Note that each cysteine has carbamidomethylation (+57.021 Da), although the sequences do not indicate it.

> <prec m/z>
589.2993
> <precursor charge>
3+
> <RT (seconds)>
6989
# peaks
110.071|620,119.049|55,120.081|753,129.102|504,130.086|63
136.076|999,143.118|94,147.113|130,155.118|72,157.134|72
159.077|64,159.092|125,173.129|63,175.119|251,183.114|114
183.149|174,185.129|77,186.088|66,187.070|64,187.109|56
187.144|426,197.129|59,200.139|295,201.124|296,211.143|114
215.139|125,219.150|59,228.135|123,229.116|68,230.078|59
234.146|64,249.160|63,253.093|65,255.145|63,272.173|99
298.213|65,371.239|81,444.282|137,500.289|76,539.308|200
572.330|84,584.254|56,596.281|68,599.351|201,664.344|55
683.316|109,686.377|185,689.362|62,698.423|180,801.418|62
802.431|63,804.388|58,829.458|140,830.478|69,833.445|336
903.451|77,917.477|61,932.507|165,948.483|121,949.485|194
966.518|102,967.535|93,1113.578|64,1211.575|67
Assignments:
- y1 +R, 175.119
- y5, 539.308
- y6 +F, 686.377
- y7 +F, 833.445
- y8 +V, 932.507
- b2 +TL, 215.139
- b2-H2O, 197.129
- a2, 187.144
- internal LN-CO, 200.139
- internal LN, 228.135
- internal DN, 230.078
- Imm-H, 110.071
- Imm-F, 120.081
- Imm-Y, 136.076
Candidate: TLNLDNYVFFGGHLR
Assignment confidence: probable, 90%
Elemental formula: C82H120N22O22
Precursor error: -10.6 ppm
Matched intensity: 48%
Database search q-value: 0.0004
Taxon: Mus musculus
Precursor neutral mass: 1764.876 Da
Stretches of unproven order: T1-L2, N3-Y7, G11-L14

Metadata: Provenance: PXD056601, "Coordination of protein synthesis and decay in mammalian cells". Source species: Mus musculus. The proteins had been digested by trypsin. Measured on Orbitrap Exploris 480 (HCD).